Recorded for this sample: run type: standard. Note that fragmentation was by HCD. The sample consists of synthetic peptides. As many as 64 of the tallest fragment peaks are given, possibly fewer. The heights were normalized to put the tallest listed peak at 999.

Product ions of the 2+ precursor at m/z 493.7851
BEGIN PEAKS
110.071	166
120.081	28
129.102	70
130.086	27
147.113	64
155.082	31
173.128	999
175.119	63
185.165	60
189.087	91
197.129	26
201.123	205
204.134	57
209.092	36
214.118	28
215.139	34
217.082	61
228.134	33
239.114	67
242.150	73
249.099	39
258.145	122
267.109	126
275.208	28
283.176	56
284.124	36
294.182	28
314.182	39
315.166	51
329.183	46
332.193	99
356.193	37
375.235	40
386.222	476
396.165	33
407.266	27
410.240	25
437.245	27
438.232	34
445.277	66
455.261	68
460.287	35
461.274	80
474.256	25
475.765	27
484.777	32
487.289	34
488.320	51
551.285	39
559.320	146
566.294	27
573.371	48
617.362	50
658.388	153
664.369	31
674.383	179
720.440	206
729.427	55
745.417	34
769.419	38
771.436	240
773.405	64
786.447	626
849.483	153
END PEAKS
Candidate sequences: {"SLGAVNLQGK": 0.99}
Modifications: none | Chemical formula: C42H75N13O14 | Calculated mass: 985.5556 Da | Error: +0.0 ppm | Intensity explained: 52% | Neutral mass: 985.556 Da | Order not shown by the fragments: S1-L2
Assignments: y1-H2O (129.102) | y1-NH3 (130.086) | y1 (147.113) | a2 (173.128) | b2 (201.123) | y2 (204.134) | int(VN) (214.118) | int(NL) (228.134) | int(LQ) (242.150) | b3 (258.145) | y3-H2O (314.182) | y3-NH3 (315.166) | b4 (329.183) | y3 (332.193) | int(NLQ) (356.193) | b5-H2O (410.240) | y4 (445.277) | int(VNLQ) (455.261) | prec-H2O^2 (484.777) | y5 (559.320) | y6 (658.388) | y7 (729.427) | y8-NH3 (769.419) | y8 (786.447)